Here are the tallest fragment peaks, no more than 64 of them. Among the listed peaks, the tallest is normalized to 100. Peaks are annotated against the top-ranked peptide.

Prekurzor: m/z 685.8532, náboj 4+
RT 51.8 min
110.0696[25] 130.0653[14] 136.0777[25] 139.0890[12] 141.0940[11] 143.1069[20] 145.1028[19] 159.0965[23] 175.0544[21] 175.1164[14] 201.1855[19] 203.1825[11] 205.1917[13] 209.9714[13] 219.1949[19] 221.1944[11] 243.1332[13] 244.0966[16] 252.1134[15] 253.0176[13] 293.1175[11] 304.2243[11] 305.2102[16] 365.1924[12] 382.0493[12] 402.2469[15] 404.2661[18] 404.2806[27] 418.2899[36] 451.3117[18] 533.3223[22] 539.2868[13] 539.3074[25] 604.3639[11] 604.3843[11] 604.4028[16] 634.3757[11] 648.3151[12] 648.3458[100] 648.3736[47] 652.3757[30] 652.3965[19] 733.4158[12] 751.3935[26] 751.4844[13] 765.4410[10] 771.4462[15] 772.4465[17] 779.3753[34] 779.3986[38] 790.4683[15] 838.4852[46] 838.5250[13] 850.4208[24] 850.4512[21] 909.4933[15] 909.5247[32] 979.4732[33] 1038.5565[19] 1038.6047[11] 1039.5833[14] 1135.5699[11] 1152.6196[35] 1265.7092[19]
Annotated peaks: y1 +K[iTRAQ8plex] at 451.31 | y4 +DAQ at 765.44 | b1 +[iTRAQ8plex]-I at 418.29 | b3 +VS at 604.40 | b4 +W at 790.47 | y7-H2O 2+ at 539.29 | b4-H2O at 772.45 | Imm-Y at 136.08 | tag ion at 305.21
Suggested sequence: [iTRAQ8plex]-IVSWLEYESSFSNEDAQK[iTRAQ8plex]
Conf.: fairly high, 90%
Next best: n/a
Modifications: an iTRAQ 8-plex tag on the N-terminus and an iTRAQ 8-plex tag on K18; Chemical formula: C109[13C]14H186N28[15N]2O40; Precursor mass error: -0.6 ppm; Intensity explained: 13%; Backbone bonds with an ion: 5 of 17; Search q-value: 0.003; Source protein: peptidylprolyl isomerase (FKBP4, A0ABI7Z705); Residues: 296-313; Organism: Felis catus; Precursor neutral mass: 2739.384 Da

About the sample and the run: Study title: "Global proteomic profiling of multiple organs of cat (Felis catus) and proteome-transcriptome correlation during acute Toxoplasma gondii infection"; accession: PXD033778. Origin (species): Felis catus. The sample: time: 7 days post-infection. Enzyme: trypsin. Instrument = TripleTOF 5600.